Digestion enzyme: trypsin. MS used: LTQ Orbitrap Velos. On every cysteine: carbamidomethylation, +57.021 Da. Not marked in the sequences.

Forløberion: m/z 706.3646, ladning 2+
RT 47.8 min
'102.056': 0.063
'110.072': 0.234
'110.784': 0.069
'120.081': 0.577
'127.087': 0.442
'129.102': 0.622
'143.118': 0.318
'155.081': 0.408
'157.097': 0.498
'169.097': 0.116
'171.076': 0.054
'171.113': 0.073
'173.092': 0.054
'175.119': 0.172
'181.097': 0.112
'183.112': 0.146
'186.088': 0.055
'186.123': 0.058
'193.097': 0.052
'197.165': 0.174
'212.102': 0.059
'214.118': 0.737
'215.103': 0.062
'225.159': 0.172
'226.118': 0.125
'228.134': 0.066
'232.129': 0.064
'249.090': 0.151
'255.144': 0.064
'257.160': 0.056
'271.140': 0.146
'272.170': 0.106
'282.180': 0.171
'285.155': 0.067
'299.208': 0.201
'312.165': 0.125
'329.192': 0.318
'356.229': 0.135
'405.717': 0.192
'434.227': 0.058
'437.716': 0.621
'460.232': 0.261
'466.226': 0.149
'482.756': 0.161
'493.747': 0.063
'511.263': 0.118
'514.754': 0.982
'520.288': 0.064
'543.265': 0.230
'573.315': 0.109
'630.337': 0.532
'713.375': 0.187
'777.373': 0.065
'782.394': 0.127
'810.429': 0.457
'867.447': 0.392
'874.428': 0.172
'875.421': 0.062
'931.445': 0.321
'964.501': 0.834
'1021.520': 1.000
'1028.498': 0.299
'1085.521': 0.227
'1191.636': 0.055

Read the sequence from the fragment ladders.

Precursor neutral mass is 1410.715 Da (m/z 706.3646, charge state 2+).

For the y series, read from the C-terminus and start from water plus a proton (19.018):
y1 175.119: +156.101 = R
y2 272.170: +97.051 = P
y3 329.192: +57.022 = G
y4 460.232: +131.040 = M
y5 573.315: +113.083 = L/I
y6 630.337: +57.022 = G
y7 777.373: +147.036 = M(+15.99)
y8 874.428: +97.055 = P
y9 931.445: +57.017 = G
y10 1028.498: +97.053 = P
y11 1085.521: +57.023 = G
Delta (MH+ - last y): 326.20 = a gap (residues unknown)

b series | from N-terminus | start H+ (1.007):
b ion 157.097: +156.090 = maybe R, or G + V; order not shown
b ion 214.118: +57.021 = G

b 214.118 plus y 1085.521 differs from the neutral mass plus two protons by 113.09 = L/I

Result: [156.090]GLGPGPM[+15.9949]GLMGPR, incomplete where a mass is shown. I and L are not distinguished.

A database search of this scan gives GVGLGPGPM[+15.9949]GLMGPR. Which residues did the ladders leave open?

- GV: calculated 156.090, observed 156.090
Calculated mass 1410.711 Da; observed 1410.715 Da.

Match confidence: high
Assigned peaks: 175.119 = y1 | 272.170 = y2 | 329.192 = y3 | 460.232 = y4 | 573.315 = y5 | 630.337 = y6 | 777.373 = y7 | 874.428 = y8 | 437.716 = y8++ | 931.445 = y9 | 466.226 = y9++ | 1028.498 = y10 | 514.754 = y10++ | 1085.521 = y11 | 543.265 = y11++ | 157.097 = b2 | 214.118 = b3 | 255.144 = y2-NH3 | 312.165 = y3-NH3 | 713.375 = y7-CH4SO | 810.429 = y8-CH4SO | 405.717 = y8-CH4SO++ | 867.447 = y9-CH4SO | 434.227 = y9-CH4SO++ | 964.501 = y10-CH4SO | 482.756 = y10-CH4SO++ | 1021.520 = y11-CH4SO | 511.263 = y11-CH4SO++ | 520.288 = b7-H2O | 129.102 = a2 | 186.123 = a3 | 127.087 = internal-GP-CO | 143.118 = internal-GL-CO | 155.081 = internal-GP | 171.113 = internal-GL | 212.102 = internal-GPG | 228.134 = internal-GLG